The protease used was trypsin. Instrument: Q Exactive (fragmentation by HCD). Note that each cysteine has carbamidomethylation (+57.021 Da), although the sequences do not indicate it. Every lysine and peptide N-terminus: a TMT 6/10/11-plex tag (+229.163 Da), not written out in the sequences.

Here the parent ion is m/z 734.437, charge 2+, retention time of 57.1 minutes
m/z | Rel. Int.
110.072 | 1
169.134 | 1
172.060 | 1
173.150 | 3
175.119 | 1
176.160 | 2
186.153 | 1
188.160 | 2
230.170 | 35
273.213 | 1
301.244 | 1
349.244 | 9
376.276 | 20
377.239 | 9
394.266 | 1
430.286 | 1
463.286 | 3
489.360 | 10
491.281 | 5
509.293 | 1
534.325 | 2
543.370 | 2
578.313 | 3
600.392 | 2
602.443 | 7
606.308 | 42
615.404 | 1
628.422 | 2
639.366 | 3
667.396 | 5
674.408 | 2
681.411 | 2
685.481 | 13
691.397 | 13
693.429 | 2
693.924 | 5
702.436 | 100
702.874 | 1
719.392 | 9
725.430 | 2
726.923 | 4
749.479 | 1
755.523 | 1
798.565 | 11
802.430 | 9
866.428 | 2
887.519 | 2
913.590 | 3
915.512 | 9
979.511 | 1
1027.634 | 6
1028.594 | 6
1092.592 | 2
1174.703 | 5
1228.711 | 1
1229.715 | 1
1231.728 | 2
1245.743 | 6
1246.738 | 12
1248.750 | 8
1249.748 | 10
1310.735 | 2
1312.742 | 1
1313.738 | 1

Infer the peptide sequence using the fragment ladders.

The precursor ion (m/z 734.437, charge 2+) has a neutral mass of 1466.859 Da.

Take water plus a proton (19.018) as the start and read the y series from the C-terminus:
y1 376.276: +357.258 = K(+229.16)
y2 489.360: +113.084 = L/I
y3 602.443: +113.083 = L/I
y4 749.479: +147.036 = M(+15.99)
Last y ion to MH+: 718.39 = a gap of unknown composition

b ions: N-terminus first, starting mass one proton (1.007):
b1 377.239: +376.232 = F with the terminal +229.16
b2 491.281: +114.042 = N
b3 606.308: +115.027 = D
b4 719.392: +113.084 = L/I
b5 866.428: +147.036 = M(+15.99)
b6 979.511: +113.083 = L/I
b7 1092.592: +113.081 = L/I
The last b ion falls 357.26 short of MH+ minus water, which corresponds to K(+229.16)

Sequence matched: FNDIM(ox)LLK (theoretical mass 1466.857 Da). The steps do not tell L from I, so the letters chosen there are not shown by the ladders.

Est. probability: 99%
Ion assignments: p-CH4SO(2+) (702.436) | b3 (606.308) | cleaved tag (230.170) | y1 (376.276) | y4-CH4SO (685.481) | a4 (691.397) | y5-CH4SO (798.565) | y2 (489.360) | b4 (719.392) | b1 (377.239) | b5-CH4SO (802.430) | b6-CH4SO (915.512) | a1 (349.244) | y3 (602.443) | y7-CH4SO (1027.634) | b7-CH4SO (1028.594) | b2 (491.281) | a2 (463.286) | y6-CH4SO (913.590) | a3 (578.313) | b5 (866.428) | p-H2O(2+) (725.430) | b7 (1092.592) | b6 (979.511) | y4 (749.479)